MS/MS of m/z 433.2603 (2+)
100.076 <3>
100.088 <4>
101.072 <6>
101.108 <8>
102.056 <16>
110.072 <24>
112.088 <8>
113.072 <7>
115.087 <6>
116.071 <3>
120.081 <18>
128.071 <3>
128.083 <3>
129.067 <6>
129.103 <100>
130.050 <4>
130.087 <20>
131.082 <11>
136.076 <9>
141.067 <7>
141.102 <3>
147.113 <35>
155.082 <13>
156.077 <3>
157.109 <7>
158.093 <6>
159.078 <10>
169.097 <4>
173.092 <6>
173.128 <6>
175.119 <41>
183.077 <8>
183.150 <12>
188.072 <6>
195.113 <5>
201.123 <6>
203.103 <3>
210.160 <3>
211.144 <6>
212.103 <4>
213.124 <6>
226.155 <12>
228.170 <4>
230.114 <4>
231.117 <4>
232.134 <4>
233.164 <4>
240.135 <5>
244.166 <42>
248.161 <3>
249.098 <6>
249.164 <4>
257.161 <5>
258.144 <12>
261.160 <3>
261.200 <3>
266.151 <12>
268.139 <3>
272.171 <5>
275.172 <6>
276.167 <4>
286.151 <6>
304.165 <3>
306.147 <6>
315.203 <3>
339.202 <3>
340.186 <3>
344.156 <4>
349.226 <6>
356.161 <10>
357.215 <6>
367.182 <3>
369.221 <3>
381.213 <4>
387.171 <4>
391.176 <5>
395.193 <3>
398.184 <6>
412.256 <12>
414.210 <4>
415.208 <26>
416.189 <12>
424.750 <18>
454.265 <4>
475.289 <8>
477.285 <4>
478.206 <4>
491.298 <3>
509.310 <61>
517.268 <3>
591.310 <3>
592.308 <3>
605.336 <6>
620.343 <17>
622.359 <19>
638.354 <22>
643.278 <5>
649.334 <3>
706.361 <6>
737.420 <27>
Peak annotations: 129.10 y1-H2O | 509.31 y5 | 244.17 y2 | 147.11 y1 | 737.42 y7 | 638.35 y6 | 130.09 y1-NH3 | 622.36 b6 | 424.75 prec-NH3²⁺ | 620.34 y6-H2O | 102.06 E immonium | 266.15 int. PPA | 226.16 y2-H2O | 412.26 y4 | 101.11 a1 | 357.22 b3 | 605.34 b6-NH3 | 211.14 b2-NH3 | 454.27 b4 | 228.17 b2 | 276.17 b5²⁺ | 339.20 b3-H2O | 395.19 int. EPPA | 210.16 b2-H2O | 315.20 y3 | 340.19 b3-NH3
Top hit: KVEPPAPK
Match probability: 0.99
PTMs: none; Elemental formula: C40H68N10O11; Mass error: -1.0 ppm; Source protein: Titin (TTN, Q8WZ42); Protein positions: 10235-10242; Neutral mass: 864.506 Da; Residues whose order the peaks leave open: none

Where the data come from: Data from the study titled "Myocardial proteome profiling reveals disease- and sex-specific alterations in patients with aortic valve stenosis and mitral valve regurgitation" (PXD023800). Sample origin: Homo sapiens. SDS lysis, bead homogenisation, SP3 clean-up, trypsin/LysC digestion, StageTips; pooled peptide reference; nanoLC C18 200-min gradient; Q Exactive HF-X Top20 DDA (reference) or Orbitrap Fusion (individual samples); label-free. Proteolysis was carried out with trypsin. The data were collected using HCD fragmentation.